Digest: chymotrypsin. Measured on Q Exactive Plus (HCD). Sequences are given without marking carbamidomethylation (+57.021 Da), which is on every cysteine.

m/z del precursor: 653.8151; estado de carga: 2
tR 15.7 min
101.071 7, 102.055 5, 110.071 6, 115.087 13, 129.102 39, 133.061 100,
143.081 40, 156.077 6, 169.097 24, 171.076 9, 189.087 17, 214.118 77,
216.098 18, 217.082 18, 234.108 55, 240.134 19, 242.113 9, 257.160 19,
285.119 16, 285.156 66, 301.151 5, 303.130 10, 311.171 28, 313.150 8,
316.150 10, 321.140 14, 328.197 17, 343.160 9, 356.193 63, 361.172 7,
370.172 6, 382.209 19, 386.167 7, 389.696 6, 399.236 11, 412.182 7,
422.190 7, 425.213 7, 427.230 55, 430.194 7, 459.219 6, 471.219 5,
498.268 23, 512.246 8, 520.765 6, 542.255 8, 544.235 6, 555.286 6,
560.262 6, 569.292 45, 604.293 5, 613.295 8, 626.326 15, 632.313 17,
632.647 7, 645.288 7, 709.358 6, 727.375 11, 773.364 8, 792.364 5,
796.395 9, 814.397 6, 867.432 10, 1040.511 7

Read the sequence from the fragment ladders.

The uncharged mass of the precursor at m/z 653.8151 (2+) is 1305.616 Da.

y ions: C-terminus first, starting mass water plus a proton (19.018):
y1 133.061: +114.043 = N
y2 234.108: +101.047 = T
y3 321.140: +87.032 = S
y4 422.190: +101.050 = T
Beyond the last y ion, up to the whole peptide (MH+): 884.43 = a gap of unknown composition

The b ions, taken from the N-terminus, build up from a proton (1.007):
b2 143.081: +142.074 = possibly A + A
b3 214.118: +71.037 = A
b4 285.156: +71.038 = A
b5 356.193: +71.037 = A
b6 427.230: +71.037 = A
b7 498.268: +71.038 = A
b8 626.326: +128.058 = Q
b9 727.375: +101.049 = T
b10 814.397: +87.022 = S

b 814.397 plus y 422.190 differs from the neutral mass plus two protons by 71.04 = A

Combined: <142.074>AAAAAQTSATSTN. These steps give only the mass of each gap.

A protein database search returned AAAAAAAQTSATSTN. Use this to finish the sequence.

AA weighs 142.074, for the gap of 142.074.
Calculated mass 1305.616 Da; observed 1305.616 Da.

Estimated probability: 99%
Ions assigned:
y1: 133.061
y2: 234.108
y3: 321.140
y4: 422.190
b2: 143.081
b3: 214.118
b4: 285.156
b5: 356.193
b6: 427.230
b7: 498.268
b8: 626.326
b9: 727.375
b10: 814.397
y2-H2O: 216.098
y2-NH3: 217.082
y3-H2O: 303.130
b9-H2O: 709.358
b10-H2O: 796.395
b11-H2O: 867.432
a2: 115.087
a4: 257.160
a5: 328.197
a6: 399.236
int TS-H2O: 171.076
int TS: 189.087
int AQT: 301.151
int TSAT: 361.172
immonium Q: 101.071